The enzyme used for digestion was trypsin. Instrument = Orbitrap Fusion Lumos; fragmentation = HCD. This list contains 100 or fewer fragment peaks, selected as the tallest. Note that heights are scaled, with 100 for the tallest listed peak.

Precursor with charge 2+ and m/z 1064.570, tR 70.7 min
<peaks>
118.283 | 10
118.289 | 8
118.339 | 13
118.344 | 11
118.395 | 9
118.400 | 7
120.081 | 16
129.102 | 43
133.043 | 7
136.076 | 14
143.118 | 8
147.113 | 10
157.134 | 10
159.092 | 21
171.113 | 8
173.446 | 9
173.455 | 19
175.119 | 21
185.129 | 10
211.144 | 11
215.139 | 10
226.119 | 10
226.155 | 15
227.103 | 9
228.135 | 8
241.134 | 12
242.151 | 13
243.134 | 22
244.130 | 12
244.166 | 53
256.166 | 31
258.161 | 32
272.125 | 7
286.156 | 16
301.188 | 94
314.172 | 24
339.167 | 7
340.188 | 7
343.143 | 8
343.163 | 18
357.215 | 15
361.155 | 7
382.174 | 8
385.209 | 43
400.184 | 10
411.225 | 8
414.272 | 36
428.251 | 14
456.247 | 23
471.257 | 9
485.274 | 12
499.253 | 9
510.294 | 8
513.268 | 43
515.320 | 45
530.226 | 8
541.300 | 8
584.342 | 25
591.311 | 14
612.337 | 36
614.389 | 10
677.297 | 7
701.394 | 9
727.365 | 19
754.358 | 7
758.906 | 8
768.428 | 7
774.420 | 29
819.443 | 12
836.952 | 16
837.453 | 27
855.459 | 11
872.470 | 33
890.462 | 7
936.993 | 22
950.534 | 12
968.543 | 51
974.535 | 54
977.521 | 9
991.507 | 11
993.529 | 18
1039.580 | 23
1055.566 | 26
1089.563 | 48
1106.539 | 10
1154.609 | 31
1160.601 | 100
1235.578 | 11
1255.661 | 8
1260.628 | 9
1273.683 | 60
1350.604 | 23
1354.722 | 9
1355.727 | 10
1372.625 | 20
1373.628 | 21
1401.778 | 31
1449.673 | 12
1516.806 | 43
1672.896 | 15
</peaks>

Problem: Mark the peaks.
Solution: y1-H2O at 129.102; Imm-C(cam) at 133.043; internal LG-CO at 143.118; y1 at 147.113; internal AL-CO at 157.134; internal LG at 171.113; internal AL at 185.129; internal TL at 215.139; y2-H2O at 226.155; internal AGV at 228.135; internal LE at 243.134; internal DK at 244.130; y2 at 244.166; b3 at 256.166; internal GVD at 272.125; y3 at 301.188; internal ALE at 314.172; internal TVC(cam)-H2O at 343.143; internal AGVD at 343.163; a4 at 357.215; internal TVC(cam) at 361.155; b4 at 385.209; y4 at 414.272; a5 at 428.251; b5 at 456.247; a6 at 485.274; b6 at 513.268; y5 at 515.320; a7 at 584.342; b7 at 612.337; y6 at 614.389; y13 2+ at 701.394; b8 at 727.365; y14 2+ at 758.906; y7 at 774.420; y16 2+ at 836.952; b9-H2O at 837.453; b9 at 855.459; y17 2+ at 872.470; y18 2+ at 936.993; b10-H2O at 950.534; b10 at 968.543; y9 at 974.535; y19 2+ at 993.529; b11 at 1039.580; p-H2O 2+ at 1055.566; y10 at 1089.563; b12 at 1154.609; y11 at 1160.601; b13 at 1255.661; y12 at 1273.683; b14 at 1354.722; b14 isotope at 1355.727; y13 at 1401.778; y14 at 1516.806; y16 at 1672.896

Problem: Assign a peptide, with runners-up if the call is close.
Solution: AALEAGVDKLADTVC(cam)VTLGPK 99%

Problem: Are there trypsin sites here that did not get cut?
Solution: 1, namely after K9.

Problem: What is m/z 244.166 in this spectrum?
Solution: m/z 244.166 is due to y2, that is, the last 2 residues (PK), charge 1+.

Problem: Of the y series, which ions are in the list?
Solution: y1, y2, y3, y4, y5, y6, y7, y9, y10, y11, y12, y13, y14, y16, y17, y18 and y19.

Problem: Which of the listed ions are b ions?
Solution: b3, b4, b5, b6, b7, b8, b9, b10, b11, b12, b13 and b14.